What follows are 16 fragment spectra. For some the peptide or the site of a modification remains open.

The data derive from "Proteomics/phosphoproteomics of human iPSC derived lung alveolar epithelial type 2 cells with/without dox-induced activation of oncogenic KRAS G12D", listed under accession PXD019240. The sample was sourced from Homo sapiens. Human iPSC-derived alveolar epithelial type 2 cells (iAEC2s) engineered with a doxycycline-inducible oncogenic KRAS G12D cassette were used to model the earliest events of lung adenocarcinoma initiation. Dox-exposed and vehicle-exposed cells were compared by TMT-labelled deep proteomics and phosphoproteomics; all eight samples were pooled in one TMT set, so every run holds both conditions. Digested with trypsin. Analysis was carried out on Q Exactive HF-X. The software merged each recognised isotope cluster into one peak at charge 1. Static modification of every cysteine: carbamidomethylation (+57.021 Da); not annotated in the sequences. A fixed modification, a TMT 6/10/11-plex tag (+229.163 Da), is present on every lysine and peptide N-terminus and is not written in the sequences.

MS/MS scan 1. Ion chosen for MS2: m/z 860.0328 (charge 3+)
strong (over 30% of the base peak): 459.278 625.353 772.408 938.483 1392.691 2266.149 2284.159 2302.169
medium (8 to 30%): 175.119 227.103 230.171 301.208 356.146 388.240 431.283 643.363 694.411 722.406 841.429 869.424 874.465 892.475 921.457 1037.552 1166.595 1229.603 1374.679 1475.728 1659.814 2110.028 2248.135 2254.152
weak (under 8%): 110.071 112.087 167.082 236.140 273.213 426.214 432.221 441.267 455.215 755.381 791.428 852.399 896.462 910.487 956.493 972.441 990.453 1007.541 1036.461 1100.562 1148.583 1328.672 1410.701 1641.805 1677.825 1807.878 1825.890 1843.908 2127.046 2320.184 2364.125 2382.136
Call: ASAPSPS(+79.97)T(+79.97)PEEVPS(+79.97)PSRQER, 60%; else ASAPS(+79.97)PST(+79.97)PEEVPS(+79.97)PSRQER, 30%; else ASAPS(+79.97)PS(+79.97)TPEEVPS(+79.97)PSRQER, 5%
The fragments leave the site open.
Interpreted peaks for the leading candidate:
immonium R-NH3: 112.087
y1: 175.119
internal-PE: 227.103
intact tag: 230.171
a1: 273.213
b1: 301.208
internal-PEE: 356.146
b2: 388.240
a3: 431.283
y3: 432.221
b3-H2O: 441.267
internal-PEEV: 455.215
b3: 459.278
b5-H2O: 625.353
b5: 643.363
b6-H2O: 722.406
y6-NH3: 755.381
y6: 772.408
y7-H3PO4: 841.429
y8-H3PO4: 938.483
b8-H3PO4: 990.453
y8: 1036.461
y9-H3PO4: 1037.552
y10-H3PO4: 1166.595
y12-H3PO4: 1392.691

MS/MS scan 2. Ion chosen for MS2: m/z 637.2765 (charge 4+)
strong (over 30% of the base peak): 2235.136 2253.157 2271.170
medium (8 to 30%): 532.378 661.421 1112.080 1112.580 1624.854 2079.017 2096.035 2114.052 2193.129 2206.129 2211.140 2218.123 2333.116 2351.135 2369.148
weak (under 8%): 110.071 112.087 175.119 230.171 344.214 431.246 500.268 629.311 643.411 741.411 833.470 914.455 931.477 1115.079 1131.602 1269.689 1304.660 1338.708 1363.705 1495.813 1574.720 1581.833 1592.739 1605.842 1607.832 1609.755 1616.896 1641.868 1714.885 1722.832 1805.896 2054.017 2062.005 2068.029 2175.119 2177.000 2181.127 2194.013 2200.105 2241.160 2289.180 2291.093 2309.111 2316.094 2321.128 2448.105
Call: NSS(+79.97)EERS(+79.97)RPNS(+79.97)GDEKR, 50%
Interpreted peaks:
immonium R-NH3: 112.087
y1: 175.119
intact tag: 230.171
b1: 344.214
b2: 431.246
b3-H3PO4: 500.268
y2: 532.378
b4-H3PO4: 629.311
y3-H2O: 643.411
y3: 661.421
y5: 833.470
b6-H3PO4: 914.455
y9-H3PO4: 1269.689

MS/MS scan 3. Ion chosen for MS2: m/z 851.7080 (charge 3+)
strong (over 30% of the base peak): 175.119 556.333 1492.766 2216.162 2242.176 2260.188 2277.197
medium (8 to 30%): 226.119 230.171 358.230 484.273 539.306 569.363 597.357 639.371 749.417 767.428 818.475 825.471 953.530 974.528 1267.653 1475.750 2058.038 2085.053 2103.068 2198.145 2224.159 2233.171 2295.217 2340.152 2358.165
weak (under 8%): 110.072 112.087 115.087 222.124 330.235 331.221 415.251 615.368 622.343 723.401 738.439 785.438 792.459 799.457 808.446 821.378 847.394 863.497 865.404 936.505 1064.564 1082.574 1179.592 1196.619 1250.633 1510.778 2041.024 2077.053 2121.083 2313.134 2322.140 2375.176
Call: QGSIT(+79.97)S(+79.97)PQANEQSVT(+79.97)PQRR, 70%; else QGS(+79.97)ITS(+79.97)PQANEQSVT(+79.97)PQRR, 25%
The fragments leave the site open.
Interpreted peaks for the leading candidate:
immonium R-NH3: 112.087
y1: 175.119
intact tag: 230.171
a1: 330.235
y2: 331.221
b1: 358.230
b2: 415.251
b3-H2O: 484.273
y4-NH3: 539.306
y4: 556.333
b4-H2O: 597.357
b4: 615.368
y5-H3PO4: 639.371
y6-H3PO4: 738.439
y7-H3PO4: 825.471
b6-H3PO4: 865.404
y8-H3PO4: 953.530
y9-H3PO4: 1082.574
y10-H3PO4: 1196.619
y11-H3PO4: 1267.653
y13-H3PO4: 1492.766

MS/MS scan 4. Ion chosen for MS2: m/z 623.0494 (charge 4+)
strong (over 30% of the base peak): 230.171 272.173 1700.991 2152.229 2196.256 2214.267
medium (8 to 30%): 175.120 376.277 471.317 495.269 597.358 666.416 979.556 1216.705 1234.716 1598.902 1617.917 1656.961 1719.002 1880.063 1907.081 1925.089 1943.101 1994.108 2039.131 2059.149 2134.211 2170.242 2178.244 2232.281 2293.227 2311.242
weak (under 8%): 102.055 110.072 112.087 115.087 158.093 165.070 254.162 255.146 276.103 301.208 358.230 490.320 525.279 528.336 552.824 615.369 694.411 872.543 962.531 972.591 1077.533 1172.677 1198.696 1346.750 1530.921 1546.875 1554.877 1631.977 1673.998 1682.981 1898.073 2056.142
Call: AGLGS(+79.97)PERPPKTS(+79.97)PGS(+79.97)PR, 80%; else AGLGS(+79.97)PERPPKT(+79.97)SPGS(+79.97)PR, 10%
The fragments leave the site open.
Interpreted peaks for the leading candidate:
immonium E: 102.055
immonium R-NH3: 112.087
y1-NH3: 158.093
y1: 175.120
intact tag: 230.171
y2-H2O: 254.162
y2-NH3: 255.146
y2: 272.173
b1: 301.208
b2: 358.230
b3: 471.317
y5-H3PO4: 495.269
b4: 528.336
b5-H3PO4: 597.358
b6-H3PO4: 694.411
b8-H3PO4: 979.556
b8: 1077.533
b11-H3PO4: 1530.921
b12-H3PO4: 1631.977

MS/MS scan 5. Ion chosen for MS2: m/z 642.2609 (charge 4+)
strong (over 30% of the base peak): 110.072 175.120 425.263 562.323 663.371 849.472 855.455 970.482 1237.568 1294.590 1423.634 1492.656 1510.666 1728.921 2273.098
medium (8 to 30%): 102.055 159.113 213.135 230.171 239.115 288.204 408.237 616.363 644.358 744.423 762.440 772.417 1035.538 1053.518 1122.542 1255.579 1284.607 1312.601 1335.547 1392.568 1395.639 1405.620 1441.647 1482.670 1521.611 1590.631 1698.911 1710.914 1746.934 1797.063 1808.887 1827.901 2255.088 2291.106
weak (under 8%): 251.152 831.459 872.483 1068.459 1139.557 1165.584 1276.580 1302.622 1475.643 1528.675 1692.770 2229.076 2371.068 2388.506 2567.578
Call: REEQT(+79.97)DT(+79.97)S(+79.97)DGESVTHHIR, 95%
Interpreted peaks:
immonium E: 102.055
immonium H: 110.072
y1: 175.120
y3^2+: 213.135
intact tag: 230.171
internal-TH: 239.115
internal-HI: 251.152
y2: 288.204
y3-NH3: 408.237
y3: 425.263
y4: 562.323
a3: 616.363
b3: 644.358
y5: 663.371
y6-H2O: 744.423
y6: 762.440
b4: 772.417
y7-H2O: 831.459
y7: 849.472
b5-H3PO4: 855.455
b6-H3PO4: 970.482
y9: 1035.538
b6: 1068.459

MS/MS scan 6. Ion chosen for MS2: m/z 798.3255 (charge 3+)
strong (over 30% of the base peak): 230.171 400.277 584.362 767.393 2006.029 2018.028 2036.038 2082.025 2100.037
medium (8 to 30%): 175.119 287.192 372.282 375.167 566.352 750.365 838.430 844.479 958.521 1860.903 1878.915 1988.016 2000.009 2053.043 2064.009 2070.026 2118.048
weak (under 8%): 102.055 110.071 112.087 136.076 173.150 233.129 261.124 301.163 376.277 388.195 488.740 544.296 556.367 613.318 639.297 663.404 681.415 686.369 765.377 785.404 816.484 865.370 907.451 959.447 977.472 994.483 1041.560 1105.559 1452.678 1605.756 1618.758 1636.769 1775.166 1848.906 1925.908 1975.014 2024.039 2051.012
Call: GLPSPYNM(+15.99)S(+79.97)S(+79.97)APGSRSGS(+79.97)R, 35%; else GLPSPYNM(+15.99)SS(+79.97)APGS(+79.97)RSGS(+79.97)R, 20%; else GLPSPYNM(+15.99)S(+79.97)S(+79.97)APGSRS(+79.97)GSR, 15%; else GLPSPYNM(+15.99)S(+79.97)SAPGS(+79.97)RSGS(+79.97)R, 15%
The fragments leave the site open.
Interpreted peaks for the leading candidate:
immonium R-NH3: 112.087
immonium Y: 136.076
y1: 175.119
intact tag: 230.171
b1: 287.192
y3-H3PO4: 301.163
a2: 372.282
internal-PYN: 375.167
y4-H3PO4: 388.195
b2: 400.277
y5-H3PO4: 544.296
a4: 556.367
b4-H2O: 566.352
b4: 584.362
b5-H2O: 663.404
b5: 681.415
y8-H3PO4: 785.404
a6: 816.484
b6: 844.479
y8-H2O: 865.370
b7: 958.521
b8-CH4SO: 1041.560
b8: 1105.559

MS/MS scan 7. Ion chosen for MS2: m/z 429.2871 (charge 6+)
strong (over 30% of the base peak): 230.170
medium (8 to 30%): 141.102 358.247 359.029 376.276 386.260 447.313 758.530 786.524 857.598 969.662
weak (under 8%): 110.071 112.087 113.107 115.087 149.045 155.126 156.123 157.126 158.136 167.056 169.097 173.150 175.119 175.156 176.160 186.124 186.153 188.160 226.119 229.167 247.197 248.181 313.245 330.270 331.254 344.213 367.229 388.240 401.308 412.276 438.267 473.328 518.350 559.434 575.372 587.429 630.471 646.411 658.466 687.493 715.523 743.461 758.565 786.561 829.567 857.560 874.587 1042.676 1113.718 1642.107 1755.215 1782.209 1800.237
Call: KAGAAKPRKPAGAAK picked at isotope +3, 99%
Interpreted peaks:
immonium R-NH3: 112.087
intact tag: 230.170
b3^2+: 358.247
y1: 376.276
y2: 447.313
y3: 518.350
a1: 559.434
y4: 575.372
b1: 587.429
a2: 630.471
y5: 646.411
b2: 658.466
a3: 687.493
y6: 743.461
a4: 758.530
b4: 786.524
a5: 829.567
b5: 857.560

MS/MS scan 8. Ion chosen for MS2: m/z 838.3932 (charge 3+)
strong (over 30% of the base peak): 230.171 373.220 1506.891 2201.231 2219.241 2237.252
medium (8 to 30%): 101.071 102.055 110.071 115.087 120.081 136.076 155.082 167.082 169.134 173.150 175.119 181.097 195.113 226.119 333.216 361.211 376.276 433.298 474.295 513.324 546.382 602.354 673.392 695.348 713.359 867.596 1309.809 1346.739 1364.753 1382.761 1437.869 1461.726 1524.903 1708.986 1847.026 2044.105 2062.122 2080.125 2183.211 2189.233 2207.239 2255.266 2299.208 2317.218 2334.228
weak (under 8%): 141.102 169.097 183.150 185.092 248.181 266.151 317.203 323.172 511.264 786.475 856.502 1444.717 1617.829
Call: MLQAIS(+79.97)PKQS(+79.97)PSSS(+79.97)PTR, 65%; else MLQAIS(+79.97)PKQS(+79.97)PS(+79.97)SSPTR, 20%; else MLQAIS(+79.97)PKQS(+79.97)PSS(+79.97)SPTR, 10%
The fragments leave the site open.
Interpreted peaks for the leading candidate:
immonium Q: 101.071
y1: 175.119
intact tag: 230.171
a1: 333.216
b1: 361.211
y3: 373.220
b2: 474.295
b3: 602.354
b4: 673.392
y7-H3PO4: 713.359
b5: 786.475
b8-H3PO4: 1309.809
b9-H3PO4: 1437.869

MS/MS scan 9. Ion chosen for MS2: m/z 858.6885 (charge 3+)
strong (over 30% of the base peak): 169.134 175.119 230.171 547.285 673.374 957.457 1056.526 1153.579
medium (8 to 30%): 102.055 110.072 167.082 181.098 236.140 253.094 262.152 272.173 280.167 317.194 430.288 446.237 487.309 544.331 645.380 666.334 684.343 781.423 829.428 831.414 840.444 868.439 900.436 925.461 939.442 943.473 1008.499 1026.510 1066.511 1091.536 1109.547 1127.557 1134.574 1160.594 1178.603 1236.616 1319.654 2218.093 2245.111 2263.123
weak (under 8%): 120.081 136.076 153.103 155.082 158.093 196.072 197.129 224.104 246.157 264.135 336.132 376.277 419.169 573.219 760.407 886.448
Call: SLGGESS(+79.97)GGTT(+79.97)PVGS(+79.97)FHTEAAR, 75%; else SLGGESS(+79.97)GGT(+79.97)TPVGS(+79.97)FHTEAAR, 15%; else SLGGESSGGT(+79.97)T(+79.97)PVGS(+79.97)FHTEAAR, 5%
The fragments leave the site open.
Interpreted peaks for the leading candidate:
immonium E: 102.055
immonium H: 110.072
immonium F: 120.081
y1-NH3: 158.093
internal-PV-CO: 169.134
y1: 175.119
internal-PV: 197.129
intact tag: 230.171
y2: 246.157
y3: 317.194
b2: 430.288
y4: 446.237
b3: 487.309
b4: 544.331
y5: 547.285
a5: 645.380
y6-H2O: 666.334
b5: 673.374
y6: 684.343
b6: 760.407
b7-H3PO4: 829.428
y7: 831.414
b8-H3PO4: 886.448
y8-H3PO4: 900.436
b9-H3PO4: 943.473
y9-H3PO4: 957.457
y10-H3PO4: 1056.526
y11-H3PO4: 1153.579

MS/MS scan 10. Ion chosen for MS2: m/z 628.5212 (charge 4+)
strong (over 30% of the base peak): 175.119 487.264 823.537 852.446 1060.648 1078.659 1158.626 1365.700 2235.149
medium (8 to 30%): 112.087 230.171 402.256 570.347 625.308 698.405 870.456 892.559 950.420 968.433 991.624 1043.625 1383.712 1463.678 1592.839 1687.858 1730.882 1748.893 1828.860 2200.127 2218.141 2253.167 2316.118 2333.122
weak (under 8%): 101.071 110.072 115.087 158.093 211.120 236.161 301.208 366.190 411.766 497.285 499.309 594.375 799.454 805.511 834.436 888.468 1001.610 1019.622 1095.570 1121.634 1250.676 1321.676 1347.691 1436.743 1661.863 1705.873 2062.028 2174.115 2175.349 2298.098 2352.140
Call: ATPAQTPRS(+79.97)EDARS(+79.97)S(+79.97)PSQR, 85%; else ATPAQT(+79.97)PRSEDARS(+79.97)S(+79.97)PSQR, 10%
The fragments leave the site open.
Interpreted peaks for the leading candidate:
immonium Q: 101.071
immonium R-NH3: 112.087
y1-NH3: 158.093
y1: 175.119
intact tag: 230.171
b1: 301.208
b2: 402.256
y4: 487.264
b3: 499.309
b4: 570.347
b5: 698.405
b6: 799.454
y8-H3PO4: 950.420
b9-H3PO4: 1121.634
b10-H3PO4: 1250.676
b11-H3PO4: 1365.700
b12-H3PO4: 1436.743
b11: 1463.678
b13-H3PO4: 1592.839

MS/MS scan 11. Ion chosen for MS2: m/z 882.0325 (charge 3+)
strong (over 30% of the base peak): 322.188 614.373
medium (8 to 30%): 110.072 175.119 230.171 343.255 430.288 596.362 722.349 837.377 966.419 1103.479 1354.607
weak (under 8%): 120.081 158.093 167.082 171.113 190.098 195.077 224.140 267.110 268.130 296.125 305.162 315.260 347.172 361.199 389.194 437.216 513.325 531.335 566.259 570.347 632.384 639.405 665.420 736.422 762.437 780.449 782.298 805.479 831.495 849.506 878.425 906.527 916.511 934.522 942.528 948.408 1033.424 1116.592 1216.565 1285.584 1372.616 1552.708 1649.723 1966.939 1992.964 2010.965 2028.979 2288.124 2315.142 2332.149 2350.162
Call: LSTT(+79.97)PS(+79.97)PTSS(+79.97)LHEDGVEDFR, 60%; else LSTTPS(+79.97)PT(+79.97)SS(+79.97)LHEDGVEDFR, 15%; else LSTT(+79.97)PS(+79.97)PTS(+79.97)SLHEDGVEDFR, 10%
The fragments leave the site open.
Interpreted peaks for the leading candidate:
immonium H: 110.072
immonium F: 120.081
y1-NH3: 158.093
y1: 175.119
intact tag: 230.171
internal-HE: 267.110
y2-NH3: 305.162
a1: 315.260
y2: 322.188
b1: 343.255
b2: 430.288
y3: 437.216
b3-H2O: 513.325
b3: 531.335
y4: 566.259
b4-H3PO4: 614.373
y6: 722.349
y7: 837.377
b6-H3PO4: 878.425
y8-H2O: 948.408
y8: 966.419
y9: 1103.479
y10: 1216.565
y11-H3PO4: 1285.584
y12-H3PO4: 1372.616

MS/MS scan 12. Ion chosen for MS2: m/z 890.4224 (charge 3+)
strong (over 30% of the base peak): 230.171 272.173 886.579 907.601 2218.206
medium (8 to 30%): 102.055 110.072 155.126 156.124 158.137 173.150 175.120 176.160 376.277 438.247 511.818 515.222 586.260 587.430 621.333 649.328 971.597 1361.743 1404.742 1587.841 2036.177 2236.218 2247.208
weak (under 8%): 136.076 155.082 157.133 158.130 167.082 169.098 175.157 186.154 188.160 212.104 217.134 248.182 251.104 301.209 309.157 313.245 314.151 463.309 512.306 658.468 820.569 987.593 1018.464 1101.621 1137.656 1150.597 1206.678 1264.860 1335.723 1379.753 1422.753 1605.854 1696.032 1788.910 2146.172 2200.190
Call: KSLS(+79.97)DS(+79.97)ES(+79.97)DDSKSK, 40%; else KS(+79.97)LSDS(+79.97)ES(+79.97)DDSKSK, 40%; else KS(+79.97)LS(+79.97)DSES(+79.97)DDSKSK, 20%
The fragments leave the site open.
Interpreted peaks for the leading candidate:
immonium E: 102.055
intact tag: 230.171
y1: 376.277
y2: 463.309
y5^2+: 511.818
b1: 587.430
y3: 820.569
y4: 907.601
b5-H3PO4: 971.597
y6: 1137.656
y7-H3PO4: 1206.678
y8-H3PO4: 1335.723

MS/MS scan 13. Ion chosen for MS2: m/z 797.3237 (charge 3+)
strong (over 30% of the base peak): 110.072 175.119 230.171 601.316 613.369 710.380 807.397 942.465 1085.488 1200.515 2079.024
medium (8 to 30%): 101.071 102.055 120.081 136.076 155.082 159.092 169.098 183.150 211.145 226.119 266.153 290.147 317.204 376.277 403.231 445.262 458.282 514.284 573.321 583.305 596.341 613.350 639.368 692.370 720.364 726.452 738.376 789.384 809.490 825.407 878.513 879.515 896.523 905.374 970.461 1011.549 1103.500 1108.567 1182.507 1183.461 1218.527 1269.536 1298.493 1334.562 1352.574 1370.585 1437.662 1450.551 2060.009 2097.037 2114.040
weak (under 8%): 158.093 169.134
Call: SQS(+79.97)SHS(+79.97)YDDST(+79.97)LPLIDR, 35%; else SQS(+79.97)SHSY(+79.97)DDST(+79.97)LPLIDR, 30%; else SQSS(+79.97)HSY(+79.97)DDST(+79.97)LPLIDR, 10%; else SQSS(+79.97)HS(+79.97)YDDST(+79.97)LPLIDR, 10%
The fragments leave the site open.
Interpreted peaks for the leading candidate:
immonium Q: 101.071
immonium H: 110.072
immonium Y: 136.076
y1-NH3: 158.093
y1: 175.119
intact tag: 230.171
y2: 290.147
b1: 317.204
y3: 403.231
b2: 445.262
b3-H3PO4: 514.284
y5-NH3: 596.341
b4-H3PO4: 601.316
y5: 613.369
y6: 726.452
b5-H3PO4: 738.376
y7-H3PO4: 809.490
y8-H3PO4: 896.523
b6-H3PO4: 905.374
y9-H3PO4: 1011.549
b8-H3PO4: 1183.461
b9-H3PO4: 1298.493
y11-NH3: 1370.585

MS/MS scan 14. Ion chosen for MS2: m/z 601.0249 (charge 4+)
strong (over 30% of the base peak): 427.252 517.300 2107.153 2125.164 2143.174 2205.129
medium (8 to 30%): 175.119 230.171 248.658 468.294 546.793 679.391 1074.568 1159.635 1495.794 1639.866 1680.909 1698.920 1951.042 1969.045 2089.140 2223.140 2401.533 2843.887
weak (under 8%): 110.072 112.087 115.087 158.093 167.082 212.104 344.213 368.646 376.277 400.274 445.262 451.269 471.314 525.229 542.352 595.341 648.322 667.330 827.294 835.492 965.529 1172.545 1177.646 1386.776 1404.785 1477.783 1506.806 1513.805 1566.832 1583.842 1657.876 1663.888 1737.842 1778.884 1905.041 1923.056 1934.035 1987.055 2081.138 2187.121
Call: none found

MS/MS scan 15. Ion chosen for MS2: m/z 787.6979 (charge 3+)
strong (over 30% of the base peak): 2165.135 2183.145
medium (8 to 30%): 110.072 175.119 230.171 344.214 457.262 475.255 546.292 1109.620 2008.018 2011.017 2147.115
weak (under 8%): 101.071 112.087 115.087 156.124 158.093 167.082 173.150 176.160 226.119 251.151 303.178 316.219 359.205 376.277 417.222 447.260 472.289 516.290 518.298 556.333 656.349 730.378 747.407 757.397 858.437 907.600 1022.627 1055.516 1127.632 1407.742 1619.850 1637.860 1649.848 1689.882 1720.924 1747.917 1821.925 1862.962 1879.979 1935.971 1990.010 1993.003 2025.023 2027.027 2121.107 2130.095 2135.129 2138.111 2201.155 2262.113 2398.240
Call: NMAPSQQS(+79.97)PVRTAS(+79.97)VNQR picked at isotope +1, 80%; else NMAPSQQS(+79.97)PVRT(+79.97)ASVNQR picked at isotope +1, 15%
The fragments leave the site open.
Interpreted peaks for the leading candidate:
immonium Q: 101.071
immonium R-NH3: 112.087
y1-NH3: 158.093
y1: 175.119
intact tag: 230.171
y2: 303.178
a1: 316.219
b1: 344.214
y3: 417.222
a2: 447.260
b2: 475.255
y4: 516.290
a3: 518.298
b3: 546.292
y6-H3PO4: 656.349
b5: 730.378
y7-H3PO4: 757.397
b6: 858.437
b8-H3PO4: 1055.516
y10-H3PO4: 1109.620
b11-H3PO4: 1407.742

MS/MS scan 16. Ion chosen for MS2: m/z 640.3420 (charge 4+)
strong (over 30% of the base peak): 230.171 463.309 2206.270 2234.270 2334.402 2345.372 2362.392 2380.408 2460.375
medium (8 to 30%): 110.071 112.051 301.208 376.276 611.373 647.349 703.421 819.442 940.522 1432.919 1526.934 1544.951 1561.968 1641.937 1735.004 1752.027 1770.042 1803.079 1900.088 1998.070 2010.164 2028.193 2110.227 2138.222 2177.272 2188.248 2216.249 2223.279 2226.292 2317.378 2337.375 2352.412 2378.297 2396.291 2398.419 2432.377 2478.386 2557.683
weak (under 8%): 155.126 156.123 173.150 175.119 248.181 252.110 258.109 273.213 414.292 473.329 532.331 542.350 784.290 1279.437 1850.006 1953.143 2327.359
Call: ALQSPKRPRS(+79.97)PGS(+79.97)N(+0.98)SK, 45%
Interpreted peaks:
intact tag: 230.171
a1: 273.213
b1: 301.208
y1: 376.276
b2: 414.292
y2: 463.309
b3: 542.350
b4-H2O: 611.373
b10-H3PO4: 1561.968
b10-H2O: 1641.937
b14-H3PO4: 1998.070